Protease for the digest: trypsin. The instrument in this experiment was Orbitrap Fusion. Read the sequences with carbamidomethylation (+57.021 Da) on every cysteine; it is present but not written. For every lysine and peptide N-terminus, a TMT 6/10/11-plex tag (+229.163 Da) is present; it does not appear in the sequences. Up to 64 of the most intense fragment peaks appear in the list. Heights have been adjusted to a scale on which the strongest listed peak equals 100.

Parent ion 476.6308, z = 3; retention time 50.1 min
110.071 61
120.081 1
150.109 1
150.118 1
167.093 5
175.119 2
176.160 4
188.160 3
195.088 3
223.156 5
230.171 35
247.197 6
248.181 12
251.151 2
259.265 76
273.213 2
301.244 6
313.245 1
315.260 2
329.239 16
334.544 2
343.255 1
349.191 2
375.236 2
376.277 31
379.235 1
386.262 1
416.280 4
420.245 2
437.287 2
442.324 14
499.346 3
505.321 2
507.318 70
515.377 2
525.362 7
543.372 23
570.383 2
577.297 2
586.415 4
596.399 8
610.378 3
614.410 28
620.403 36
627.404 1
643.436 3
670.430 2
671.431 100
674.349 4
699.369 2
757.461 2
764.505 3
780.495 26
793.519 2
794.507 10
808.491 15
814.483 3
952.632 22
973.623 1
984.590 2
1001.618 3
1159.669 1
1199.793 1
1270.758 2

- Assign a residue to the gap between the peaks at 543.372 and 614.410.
  Peak-to-peak difference 71.038; matches alanine (A), residue mass 71.037.

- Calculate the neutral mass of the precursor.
  Result 1426.871 Da; calc: (m/z − 1.00728) × 3.

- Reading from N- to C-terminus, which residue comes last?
  That is lysine (K).

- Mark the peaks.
  y1 +K (376.277), y2 +M (507.318), y3 +I (620.403), y4 +H (757.461), y4++ (379.235), y5 +G (814.483), b1 +V (329.239), b2 +L (442.324), b3 +T (543.372), b4 +A (614.410), b5 +G (671.431), b6 +H (808.491), b3-H2O (525.362), b4-H2O (596.399), a1 (301.244), a3 (515.377), a4 (586.415), a5 (643.436), a6 (780.495), GH-CO internal (167.093), GH internal (195.088), HI-CO internal (223.156), HI internal (251.151), imm(H) (110.071), intact tag (230.171)

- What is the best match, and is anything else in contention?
  VLTAGHIMK
Reliability: 0.99

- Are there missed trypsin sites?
  None were missed.